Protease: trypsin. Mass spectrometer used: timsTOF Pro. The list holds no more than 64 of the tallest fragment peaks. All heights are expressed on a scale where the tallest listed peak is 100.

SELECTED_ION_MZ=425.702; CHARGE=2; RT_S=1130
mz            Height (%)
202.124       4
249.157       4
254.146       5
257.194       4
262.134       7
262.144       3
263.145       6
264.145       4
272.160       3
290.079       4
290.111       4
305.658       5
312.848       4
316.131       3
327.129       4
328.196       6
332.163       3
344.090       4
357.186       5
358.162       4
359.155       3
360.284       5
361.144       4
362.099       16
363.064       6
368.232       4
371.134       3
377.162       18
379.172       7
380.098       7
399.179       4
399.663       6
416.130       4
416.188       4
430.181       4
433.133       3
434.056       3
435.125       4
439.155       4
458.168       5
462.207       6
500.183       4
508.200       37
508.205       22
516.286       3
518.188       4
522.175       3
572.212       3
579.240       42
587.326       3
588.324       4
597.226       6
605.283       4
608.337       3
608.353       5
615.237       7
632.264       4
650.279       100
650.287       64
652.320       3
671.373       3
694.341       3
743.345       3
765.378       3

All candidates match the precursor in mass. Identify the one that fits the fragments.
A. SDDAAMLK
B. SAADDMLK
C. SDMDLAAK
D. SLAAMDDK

D. Tally of matched b and y ions: 0 for A, 0 for B, 0 for C and 6 for D.

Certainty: high
Peak annotations: {"254.146": "b3-H2O", "262.144": "y2", "272.160": "b3", "359.155": "y3-H2O", "362.099": "internal MDD", "377.162": "y3", "508.205": "y4", "579.240": "y5", "632.264": "y6-H2O", "650.279": "y6"}